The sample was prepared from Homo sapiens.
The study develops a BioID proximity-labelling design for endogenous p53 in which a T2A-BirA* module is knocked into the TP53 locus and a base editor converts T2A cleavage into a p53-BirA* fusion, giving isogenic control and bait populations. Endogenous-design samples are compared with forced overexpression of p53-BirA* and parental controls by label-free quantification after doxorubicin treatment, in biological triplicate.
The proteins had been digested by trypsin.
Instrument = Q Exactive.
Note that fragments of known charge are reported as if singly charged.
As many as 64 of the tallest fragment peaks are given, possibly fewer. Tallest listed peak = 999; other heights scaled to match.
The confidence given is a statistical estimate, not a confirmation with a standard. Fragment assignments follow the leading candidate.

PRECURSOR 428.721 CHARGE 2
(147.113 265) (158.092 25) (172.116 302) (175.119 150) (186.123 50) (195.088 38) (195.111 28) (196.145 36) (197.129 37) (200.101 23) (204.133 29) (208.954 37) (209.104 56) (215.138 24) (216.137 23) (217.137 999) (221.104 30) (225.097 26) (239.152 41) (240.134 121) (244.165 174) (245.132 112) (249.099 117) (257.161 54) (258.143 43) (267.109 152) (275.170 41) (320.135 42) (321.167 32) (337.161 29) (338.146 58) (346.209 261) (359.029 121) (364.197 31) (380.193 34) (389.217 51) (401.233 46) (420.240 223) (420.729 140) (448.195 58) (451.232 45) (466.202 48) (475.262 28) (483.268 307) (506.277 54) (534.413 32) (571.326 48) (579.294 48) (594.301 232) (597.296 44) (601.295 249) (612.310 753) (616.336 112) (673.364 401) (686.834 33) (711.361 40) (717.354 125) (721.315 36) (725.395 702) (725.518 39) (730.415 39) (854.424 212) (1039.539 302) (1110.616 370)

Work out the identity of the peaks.
147.113 [y1], 275.170 [y2], 346.209 [y3], 483.268 [y4], 612.310 [y5], 725.395 [y6], 245.132 [b2], 257.161 [y2-H2O], 258.143 [y2-NH3], 594.301 [y5-H2O], 217.137 [a2], 200.101 [internal AQ], 209.104 [internal HA], 249.099 [internal EH-H2O], 267.109 [internal EH], 320.135 [internal EHA-H2O], 337.161 [internal HAQ], 338.146 [internal EHA], 380.193 [internal IEH], 451.232 [internal IEHA], 466.202 [internal EHAQ]

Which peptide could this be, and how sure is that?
{"MIEHAQK": "99%"}

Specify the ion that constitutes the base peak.
Peak at m/z 217.137, assigned a2: the first 2 residues (MI), charge 1+, minus CO.